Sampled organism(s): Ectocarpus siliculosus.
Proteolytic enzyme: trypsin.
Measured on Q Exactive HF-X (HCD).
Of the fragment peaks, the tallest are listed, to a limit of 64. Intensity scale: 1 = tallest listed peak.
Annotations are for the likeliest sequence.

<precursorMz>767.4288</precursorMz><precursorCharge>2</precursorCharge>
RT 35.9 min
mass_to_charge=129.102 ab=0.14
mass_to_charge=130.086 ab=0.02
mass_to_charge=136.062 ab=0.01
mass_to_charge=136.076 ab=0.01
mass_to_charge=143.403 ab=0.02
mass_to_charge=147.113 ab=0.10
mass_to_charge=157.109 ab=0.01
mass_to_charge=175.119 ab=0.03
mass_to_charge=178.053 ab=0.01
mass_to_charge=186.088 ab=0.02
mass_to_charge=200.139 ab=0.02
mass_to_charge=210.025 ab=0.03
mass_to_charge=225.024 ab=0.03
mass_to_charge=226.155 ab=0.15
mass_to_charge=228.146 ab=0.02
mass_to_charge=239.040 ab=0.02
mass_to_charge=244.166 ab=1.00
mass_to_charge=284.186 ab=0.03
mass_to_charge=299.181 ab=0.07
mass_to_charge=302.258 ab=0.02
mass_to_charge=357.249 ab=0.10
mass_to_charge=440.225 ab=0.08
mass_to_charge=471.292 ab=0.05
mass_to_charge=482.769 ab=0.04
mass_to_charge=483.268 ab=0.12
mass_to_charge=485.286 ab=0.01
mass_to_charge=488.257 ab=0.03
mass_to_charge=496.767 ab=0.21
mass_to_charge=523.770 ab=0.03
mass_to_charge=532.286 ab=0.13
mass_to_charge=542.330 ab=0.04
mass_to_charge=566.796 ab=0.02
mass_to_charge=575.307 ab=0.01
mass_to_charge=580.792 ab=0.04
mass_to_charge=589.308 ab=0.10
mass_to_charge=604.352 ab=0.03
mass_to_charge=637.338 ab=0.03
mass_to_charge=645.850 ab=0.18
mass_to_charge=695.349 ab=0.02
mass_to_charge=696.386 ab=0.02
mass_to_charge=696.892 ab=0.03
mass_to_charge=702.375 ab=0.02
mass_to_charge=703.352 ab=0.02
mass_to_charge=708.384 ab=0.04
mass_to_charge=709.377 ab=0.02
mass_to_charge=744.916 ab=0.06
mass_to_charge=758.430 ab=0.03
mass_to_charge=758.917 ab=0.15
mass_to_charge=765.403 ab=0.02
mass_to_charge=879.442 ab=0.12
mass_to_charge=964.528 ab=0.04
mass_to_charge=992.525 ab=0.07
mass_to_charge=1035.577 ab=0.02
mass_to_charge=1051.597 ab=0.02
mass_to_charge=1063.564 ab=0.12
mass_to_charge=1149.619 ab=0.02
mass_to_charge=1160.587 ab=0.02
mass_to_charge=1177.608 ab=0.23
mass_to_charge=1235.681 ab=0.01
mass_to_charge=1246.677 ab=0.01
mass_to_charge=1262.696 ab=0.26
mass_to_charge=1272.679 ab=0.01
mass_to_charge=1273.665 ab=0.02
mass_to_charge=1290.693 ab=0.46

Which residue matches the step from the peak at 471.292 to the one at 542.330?
Observed 71.038, residue mass 71.037, matched to alanine (A).

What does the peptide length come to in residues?
15 amino acid residues.

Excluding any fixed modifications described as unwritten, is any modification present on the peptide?
None to report.

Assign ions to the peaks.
{"129.102": "y1-18", "130.086": "y1-17", "147.113": "y1", "186.088": "QG internal", "226.155": "y2-18", "228.146": "b2", "244.166": "y2", "299.181": "b3", "357.249": "y3", "440.225": "b9^2", "471.292": "y4", "483.268": "b5", "488.257": "b10-17^2", "496.767": "b10^2", "523.770": "b11-17^2", "532.286": "b11^2", "542.330": "y5", "580.792": "b12-17^2", "589.308": "b12^2", "637.338": "b13-17^2", "645.850": "b13^2", "708.384": "b7", "758.430": "precursor-18^2", "758.917": "precursor-17^2", "765.403": "b8", "879.442": "b9", "964.528": "a10", "992.525": "b10", "1035.577": "a11", "1051.597": "y10", "1063.564": "b11", "1149.619": "a12", "1160.587": "b12-17", "1177.608": "b12", "1235.681": "y12", "1262.696": "a13", "1272.679": "b13-18", "1273.665": "b13-17", "1290.693": "b13"}

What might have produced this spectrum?
RAAPSPQGNIANLPK
Probability: 0.99

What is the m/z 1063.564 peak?
Identity of m/z 1063.564: b11 - the first 11 residues (RAAPSPQGNIA), charge 1+.